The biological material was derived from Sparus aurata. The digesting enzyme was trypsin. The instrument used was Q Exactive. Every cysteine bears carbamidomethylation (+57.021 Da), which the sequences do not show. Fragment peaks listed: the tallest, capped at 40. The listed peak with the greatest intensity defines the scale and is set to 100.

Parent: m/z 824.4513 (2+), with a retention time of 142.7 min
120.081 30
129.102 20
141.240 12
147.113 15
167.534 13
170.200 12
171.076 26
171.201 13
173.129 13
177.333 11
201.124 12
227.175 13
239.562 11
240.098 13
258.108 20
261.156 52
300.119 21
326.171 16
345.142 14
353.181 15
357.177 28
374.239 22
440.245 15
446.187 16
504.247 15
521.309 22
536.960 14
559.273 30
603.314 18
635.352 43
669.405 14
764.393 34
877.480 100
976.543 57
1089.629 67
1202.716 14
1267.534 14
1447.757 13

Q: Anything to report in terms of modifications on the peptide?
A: Nope.

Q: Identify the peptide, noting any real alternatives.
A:
1) TSEQLLVLENFIGGK | 0.99

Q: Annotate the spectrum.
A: 147.11 = y1 | 261.16 = y3 | 374.24 = y4 | 521.31 = y5 | 635.35 = y6 | 764.39 = y7 | 877.48 = y8 | 976.54 = y9 | 1089.63 = y10 | 1202.72 = y11 | 446.19 = b4 | 559.27 = b5 | 129.10 = y1-H2O | 171.08 = b2-H2O | 300.12 = b3-H2O | 227.18 = int(LL) | 240.10 = int(EQ-H2O) | 258.11 = int(EQ) | 345.14 = int(SEQ) | 357.18 = int(LEN) | 504.25 = int(LENF) | 120.08 = imm(F)

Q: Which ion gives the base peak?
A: Assignment for m/z 877.480: y8, i.e. the last 8 residues (LENFIGGK), charge 1+.